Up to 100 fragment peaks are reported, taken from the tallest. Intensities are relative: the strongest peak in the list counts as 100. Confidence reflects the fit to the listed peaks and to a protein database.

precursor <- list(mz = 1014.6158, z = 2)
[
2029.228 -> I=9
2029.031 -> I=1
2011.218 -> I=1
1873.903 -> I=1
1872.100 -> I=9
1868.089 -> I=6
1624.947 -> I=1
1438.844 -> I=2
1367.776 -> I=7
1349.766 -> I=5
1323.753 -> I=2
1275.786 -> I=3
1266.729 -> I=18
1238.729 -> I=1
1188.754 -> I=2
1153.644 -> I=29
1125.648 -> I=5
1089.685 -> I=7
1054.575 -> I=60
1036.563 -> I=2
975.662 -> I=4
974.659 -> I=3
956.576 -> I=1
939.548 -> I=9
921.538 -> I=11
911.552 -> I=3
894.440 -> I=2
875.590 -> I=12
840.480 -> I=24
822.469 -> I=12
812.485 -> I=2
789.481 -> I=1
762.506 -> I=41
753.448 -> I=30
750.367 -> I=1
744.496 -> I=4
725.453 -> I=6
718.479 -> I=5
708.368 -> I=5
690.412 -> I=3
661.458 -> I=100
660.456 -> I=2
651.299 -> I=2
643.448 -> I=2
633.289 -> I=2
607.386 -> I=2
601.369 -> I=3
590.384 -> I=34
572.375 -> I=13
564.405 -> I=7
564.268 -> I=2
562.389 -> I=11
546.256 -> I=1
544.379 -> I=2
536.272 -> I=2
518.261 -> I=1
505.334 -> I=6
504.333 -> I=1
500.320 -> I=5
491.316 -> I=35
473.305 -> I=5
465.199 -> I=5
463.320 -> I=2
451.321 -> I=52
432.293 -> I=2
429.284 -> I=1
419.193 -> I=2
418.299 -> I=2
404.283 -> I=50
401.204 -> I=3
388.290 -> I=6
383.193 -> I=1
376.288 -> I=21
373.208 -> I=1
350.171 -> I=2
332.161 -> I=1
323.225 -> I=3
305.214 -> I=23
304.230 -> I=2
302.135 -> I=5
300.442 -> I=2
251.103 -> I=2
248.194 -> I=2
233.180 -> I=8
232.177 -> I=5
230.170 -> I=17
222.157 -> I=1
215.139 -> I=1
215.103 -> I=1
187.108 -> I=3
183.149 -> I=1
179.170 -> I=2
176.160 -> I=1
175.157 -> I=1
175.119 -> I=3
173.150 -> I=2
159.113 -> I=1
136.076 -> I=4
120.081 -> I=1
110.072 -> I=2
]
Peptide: [+304.2071]-VSVYSVDVITPLK[+304.2071]
Match confidence: very strong, 99%
Modified residues: a TMTpro tag on the N-terminus and a TMTpro tag on K13
Precursor error: +0.3 ppm
Matched intensity: 82%
Bond coverage: 12 of 12
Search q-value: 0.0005
Taxon: Homo sapiens
Observed mass: 2027.217 Da
Explained peaks: {"y1": 451.321, "y2": 564.405, "y3": 661.458, "y4": 762.506, "y5": 875.590, "y6": 974.659, "y7": 1089.685, "y8": 1188.754, "y9": 1275.786, "y10": 1438.844, "y12": 1624.947, "b1": 404.283, "b2": 491.316, "b3": 590.384, "b4": 753.448, "b5": 840.480, "b6": 939.548, "b7": 1054.575, "b8": 1153.644, "b9": 1266.729, "b10": 1367.776, "y3-H2O": 643.448, "y4-H2O": 744.496, "b2-H2O": 473.305, "b3-H2O": 572.375, "b5-H2O": 822.469, "b6-H2O": 921.538, "b7-H2O": 1036.563, "b10-H2O": 1349.766, "a1": 376.288, "a2": 463.320, "a3": 562.389, "a4": 725.453, "a5": 812.485, "a6": 911.552, "a8": 1125.648, "a9": 1238.729, "internal SV-CO": 159.113, "internal SV": 187.108, "internal VD": 215.103, "internal IT": 215.139, "internal YS": 251.103, "internal SVD": 302.135, "internal SVY-H2O": 332.161, "internal SVY": 350.171, "internal SVDV": 401.204, "internal YSVD": 465.199, "immonium Y": 136.076, "whole tag": 305.214}

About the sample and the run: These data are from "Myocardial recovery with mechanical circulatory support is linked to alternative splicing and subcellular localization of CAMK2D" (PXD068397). Organism(s): Homo sapiens. Cleavage enzyme: trypsin. Measured on Q Exactive HF-X. Multiply charged fragments may be listed at their singly charged m/z, since the data were charge-deconvoluted.